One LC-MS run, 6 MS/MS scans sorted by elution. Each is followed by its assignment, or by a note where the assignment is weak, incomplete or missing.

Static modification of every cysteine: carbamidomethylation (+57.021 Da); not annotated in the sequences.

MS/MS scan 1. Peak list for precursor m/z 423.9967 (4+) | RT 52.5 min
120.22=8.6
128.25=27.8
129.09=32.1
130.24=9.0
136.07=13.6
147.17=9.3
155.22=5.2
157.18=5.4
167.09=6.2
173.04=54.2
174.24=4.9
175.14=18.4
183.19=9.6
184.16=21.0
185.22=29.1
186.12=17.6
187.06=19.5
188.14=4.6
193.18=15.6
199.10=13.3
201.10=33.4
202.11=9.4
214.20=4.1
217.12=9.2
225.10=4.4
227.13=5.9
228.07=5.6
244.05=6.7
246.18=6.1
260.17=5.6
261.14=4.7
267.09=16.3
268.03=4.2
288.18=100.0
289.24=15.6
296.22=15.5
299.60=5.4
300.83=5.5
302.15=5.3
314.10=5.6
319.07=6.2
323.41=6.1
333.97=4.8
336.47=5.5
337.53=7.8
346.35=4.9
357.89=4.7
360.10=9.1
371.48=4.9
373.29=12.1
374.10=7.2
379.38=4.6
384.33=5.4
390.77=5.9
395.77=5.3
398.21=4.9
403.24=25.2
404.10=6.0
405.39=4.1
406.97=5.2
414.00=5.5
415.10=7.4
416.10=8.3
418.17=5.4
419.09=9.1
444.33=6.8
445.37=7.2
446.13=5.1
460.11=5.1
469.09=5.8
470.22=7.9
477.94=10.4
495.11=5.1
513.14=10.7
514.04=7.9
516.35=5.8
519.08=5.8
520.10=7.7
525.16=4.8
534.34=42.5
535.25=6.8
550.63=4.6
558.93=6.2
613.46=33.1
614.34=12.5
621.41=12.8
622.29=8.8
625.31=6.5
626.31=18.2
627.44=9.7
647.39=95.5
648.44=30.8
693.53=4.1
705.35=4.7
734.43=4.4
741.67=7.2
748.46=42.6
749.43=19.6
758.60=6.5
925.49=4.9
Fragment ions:
  175.14 y1
  288.18 y2
  173.04 y3^2
  513.14 y5
  314.10 b3
  534.34 b10^2
  296.22 b3-H2O
  403.24 b8-H2O^2
  626.31 y6 or b12^2
Candidate sequences: {"NAKPLVSIDELAPGLR": "25%"}

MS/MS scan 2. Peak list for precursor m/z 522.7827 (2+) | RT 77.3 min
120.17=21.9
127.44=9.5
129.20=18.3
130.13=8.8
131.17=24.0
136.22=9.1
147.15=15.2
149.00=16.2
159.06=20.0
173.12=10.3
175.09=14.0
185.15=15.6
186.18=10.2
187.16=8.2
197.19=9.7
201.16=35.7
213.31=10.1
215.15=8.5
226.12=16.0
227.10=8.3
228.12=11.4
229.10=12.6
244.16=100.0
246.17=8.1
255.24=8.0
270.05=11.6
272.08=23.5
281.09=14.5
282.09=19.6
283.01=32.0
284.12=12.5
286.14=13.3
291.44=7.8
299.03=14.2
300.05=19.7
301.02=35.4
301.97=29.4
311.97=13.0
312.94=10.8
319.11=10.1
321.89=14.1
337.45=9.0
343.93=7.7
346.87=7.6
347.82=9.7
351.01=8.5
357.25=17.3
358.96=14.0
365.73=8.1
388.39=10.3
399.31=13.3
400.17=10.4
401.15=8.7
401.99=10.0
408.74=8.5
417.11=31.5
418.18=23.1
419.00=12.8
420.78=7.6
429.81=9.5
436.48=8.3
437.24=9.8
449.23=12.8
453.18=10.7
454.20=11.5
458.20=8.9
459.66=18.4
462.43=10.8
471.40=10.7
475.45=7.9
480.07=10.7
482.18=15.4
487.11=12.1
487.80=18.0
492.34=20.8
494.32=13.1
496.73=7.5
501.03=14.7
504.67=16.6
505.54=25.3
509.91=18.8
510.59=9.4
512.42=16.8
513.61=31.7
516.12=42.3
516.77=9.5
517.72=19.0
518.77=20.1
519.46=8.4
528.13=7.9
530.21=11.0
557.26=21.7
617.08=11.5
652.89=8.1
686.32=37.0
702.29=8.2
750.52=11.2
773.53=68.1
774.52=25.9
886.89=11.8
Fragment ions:
  175.09 y1
  773.53 y6
  129.20 a1
  244.16 a2
  272.08 b2 or y2
  513.61 parent-H2O^2
  774.52 y6+i
Candidate sequences: {"RDRHAHPR": "50%", "RDSAPFVPR": "10%"}

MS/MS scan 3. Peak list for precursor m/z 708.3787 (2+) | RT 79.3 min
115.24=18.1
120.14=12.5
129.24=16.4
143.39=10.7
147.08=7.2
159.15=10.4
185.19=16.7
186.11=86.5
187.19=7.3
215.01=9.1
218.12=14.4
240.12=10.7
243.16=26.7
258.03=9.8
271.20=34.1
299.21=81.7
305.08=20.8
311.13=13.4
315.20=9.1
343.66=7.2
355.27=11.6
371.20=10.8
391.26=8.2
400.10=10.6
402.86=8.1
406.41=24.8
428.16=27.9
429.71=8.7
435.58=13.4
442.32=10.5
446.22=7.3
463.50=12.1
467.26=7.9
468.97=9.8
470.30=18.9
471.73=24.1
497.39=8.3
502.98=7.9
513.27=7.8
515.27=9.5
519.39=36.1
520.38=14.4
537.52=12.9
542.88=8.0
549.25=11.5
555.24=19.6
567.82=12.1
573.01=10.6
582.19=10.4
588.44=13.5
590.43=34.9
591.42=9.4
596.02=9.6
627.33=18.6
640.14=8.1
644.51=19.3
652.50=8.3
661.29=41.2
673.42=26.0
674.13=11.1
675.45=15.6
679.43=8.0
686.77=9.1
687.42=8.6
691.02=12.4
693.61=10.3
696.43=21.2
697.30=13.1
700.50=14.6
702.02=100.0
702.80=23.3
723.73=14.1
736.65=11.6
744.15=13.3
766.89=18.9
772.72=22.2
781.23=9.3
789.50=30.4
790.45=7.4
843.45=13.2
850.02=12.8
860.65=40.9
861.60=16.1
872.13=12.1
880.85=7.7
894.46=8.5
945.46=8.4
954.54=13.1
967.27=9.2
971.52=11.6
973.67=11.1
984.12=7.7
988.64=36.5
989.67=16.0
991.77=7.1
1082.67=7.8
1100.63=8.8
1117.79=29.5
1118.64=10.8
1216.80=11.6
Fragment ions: -
Candidate sequences: no confident match

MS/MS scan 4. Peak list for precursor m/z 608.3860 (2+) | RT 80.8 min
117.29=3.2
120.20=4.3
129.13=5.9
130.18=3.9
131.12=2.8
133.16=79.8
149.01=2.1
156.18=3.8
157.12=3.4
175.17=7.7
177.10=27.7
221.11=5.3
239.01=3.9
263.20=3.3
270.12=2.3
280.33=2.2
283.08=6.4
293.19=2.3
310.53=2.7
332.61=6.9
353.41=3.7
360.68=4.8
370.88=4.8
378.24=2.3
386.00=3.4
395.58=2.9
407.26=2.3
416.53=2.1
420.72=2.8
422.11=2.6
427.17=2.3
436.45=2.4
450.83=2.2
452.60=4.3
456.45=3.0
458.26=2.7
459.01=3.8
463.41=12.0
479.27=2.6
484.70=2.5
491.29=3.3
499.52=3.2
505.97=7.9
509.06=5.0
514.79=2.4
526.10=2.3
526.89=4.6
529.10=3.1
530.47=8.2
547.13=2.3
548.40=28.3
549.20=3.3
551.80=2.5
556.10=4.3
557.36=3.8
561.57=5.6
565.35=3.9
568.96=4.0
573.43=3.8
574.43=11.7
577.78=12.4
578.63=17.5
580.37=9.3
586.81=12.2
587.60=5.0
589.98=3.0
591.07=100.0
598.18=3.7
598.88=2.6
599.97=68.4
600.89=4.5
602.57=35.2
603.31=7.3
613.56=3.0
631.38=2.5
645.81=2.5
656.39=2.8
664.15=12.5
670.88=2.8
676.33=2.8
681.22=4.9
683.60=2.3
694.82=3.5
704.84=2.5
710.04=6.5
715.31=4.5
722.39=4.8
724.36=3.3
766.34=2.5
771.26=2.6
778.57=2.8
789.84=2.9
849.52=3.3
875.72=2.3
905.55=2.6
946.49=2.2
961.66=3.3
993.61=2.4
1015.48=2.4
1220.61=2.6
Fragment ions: -
Candidate sequences: none found

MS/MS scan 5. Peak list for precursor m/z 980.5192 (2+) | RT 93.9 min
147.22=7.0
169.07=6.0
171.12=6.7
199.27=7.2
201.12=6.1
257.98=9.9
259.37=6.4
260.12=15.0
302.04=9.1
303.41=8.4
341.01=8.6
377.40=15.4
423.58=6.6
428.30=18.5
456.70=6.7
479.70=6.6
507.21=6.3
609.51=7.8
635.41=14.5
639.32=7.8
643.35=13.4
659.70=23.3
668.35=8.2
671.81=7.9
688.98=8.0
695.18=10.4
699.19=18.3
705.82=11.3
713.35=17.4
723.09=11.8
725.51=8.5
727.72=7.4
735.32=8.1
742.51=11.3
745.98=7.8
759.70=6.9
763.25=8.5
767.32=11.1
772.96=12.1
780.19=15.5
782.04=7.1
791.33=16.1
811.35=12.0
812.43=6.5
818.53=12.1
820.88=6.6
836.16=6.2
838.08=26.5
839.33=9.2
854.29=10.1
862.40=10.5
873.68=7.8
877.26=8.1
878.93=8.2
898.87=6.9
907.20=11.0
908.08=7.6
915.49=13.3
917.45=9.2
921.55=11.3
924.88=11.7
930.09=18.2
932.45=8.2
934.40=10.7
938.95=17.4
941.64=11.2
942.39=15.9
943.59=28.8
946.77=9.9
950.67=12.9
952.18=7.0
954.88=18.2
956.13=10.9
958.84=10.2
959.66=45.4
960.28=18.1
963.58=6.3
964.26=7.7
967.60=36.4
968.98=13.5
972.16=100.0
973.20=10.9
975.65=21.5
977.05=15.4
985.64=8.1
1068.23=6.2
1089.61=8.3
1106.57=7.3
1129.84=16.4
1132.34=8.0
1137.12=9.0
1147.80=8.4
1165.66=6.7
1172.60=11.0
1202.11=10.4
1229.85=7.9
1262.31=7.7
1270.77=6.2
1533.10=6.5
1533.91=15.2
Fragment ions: -
Candidate sequences: no confident match

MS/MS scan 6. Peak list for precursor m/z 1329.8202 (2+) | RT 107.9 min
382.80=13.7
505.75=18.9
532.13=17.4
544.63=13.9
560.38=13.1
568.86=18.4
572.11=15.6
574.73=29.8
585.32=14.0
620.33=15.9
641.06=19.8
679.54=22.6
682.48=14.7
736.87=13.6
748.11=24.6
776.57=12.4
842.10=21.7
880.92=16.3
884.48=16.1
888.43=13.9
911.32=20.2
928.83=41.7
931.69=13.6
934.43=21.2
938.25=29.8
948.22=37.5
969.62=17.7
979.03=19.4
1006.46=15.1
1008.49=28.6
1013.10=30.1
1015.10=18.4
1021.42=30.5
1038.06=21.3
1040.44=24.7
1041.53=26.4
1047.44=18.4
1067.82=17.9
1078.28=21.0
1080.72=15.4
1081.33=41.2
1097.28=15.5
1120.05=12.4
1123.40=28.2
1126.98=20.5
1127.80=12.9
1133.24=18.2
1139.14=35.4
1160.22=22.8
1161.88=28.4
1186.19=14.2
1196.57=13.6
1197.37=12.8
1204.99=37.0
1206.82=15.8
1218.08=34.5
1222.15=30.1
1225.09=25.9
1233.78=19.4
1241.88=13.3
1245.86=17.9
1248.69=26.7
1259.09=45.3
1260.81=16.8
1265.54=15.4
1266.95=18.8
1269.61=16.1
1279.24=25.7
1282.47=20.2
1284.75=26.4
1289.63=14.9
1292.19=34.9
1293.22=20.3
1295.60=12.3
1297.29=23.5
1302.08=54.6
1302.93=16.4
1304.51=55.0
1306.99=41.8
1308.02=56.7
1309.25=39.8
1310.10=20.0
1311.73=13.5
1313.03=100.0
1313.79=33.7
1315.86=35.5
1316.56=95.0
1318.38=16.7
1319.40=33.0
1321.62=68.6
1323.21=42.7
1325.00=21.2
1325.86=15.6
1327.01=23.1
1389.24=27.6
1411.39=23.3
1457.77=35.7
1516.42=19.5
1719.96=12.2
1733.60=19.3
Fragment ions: -
Candidate sequences: none found

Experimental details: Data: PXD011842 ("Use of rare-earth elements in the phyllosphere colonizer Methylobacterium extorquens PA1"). This sample is of Methylorubrum extorquens PA1 origin. Recorded for this sample: strain: PA1; material: bacterial cells; setting: in planta (Arabidopsis thaliana phyllosphere). The proteins had been digested by trypsin. Tandem mass spectra were obtained on Orbitrap Fusion by means of HCD fragmentation. Expect fragment mass errors of up to 0.5 m/z.